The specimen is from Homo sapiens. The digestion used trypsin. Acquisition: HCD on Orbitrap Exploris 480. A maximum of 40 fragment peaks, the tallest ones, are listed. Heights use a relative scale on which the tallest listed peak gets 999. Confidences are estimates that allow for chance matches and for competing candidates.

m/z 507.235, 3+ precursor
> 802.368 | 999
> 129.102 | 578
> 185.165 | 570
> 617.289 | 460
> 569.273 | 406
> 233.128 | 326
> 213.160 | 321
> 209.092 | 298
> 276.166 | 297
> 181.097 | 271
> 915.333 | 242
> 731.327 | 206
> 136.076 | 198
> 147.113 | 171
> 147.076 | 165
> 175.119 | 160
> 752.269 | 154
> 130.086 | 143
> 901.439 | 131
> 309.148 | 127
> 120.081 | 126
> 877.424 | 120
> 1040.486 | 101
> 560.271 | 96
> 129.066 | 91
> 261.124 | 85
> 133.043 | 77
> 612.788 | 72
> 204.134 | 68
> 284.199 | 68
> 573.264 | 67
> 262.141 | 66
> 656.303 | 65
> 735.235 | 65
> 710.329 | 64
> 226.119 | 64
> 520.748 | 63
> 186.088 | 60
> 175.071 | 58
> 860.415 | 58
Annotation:
- y(1) +K, 147.113
- y(2) +D, 262.141
- y(7), 877.424
- y(8) +Y, 1040.486
- y(8)++, 520.748
- y(9)++ +P, 569.273
- y(10)++ +S, 612.788
- y(11)++ +S, 656.303
- b(2) +(pyro)-QP, 209.092
- y(1)-H2O, 129.102
- y(1)-NH3, 130.086
- y(9)-H2O++, 560.271
- a(2), 181.097
- immonium Y, 136.076
Assignment: (pyro)-QPSSPYEDKDKDK - secure
Theoretical neutral mass: 1518.6838 Da | Explained intensity: 34% | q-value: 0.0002 | Source protein: Serine/arginine repetitive matrix protein 2 (SRRM2, Q9UQ35) | Position in protein: 330-342 | Order not shown by the fragments: Q1-P2, E7-K11
Likely co-fragmented peptide: IVANPEDTR, charge 2, m/z 507.76; its peaks: y(1) 175.119, b(2) 213.160, y(2) 276.166, b(3) 284.199, y(5) 617.289, y(6) 731.327, y(7) 802.368, y(8) 901.439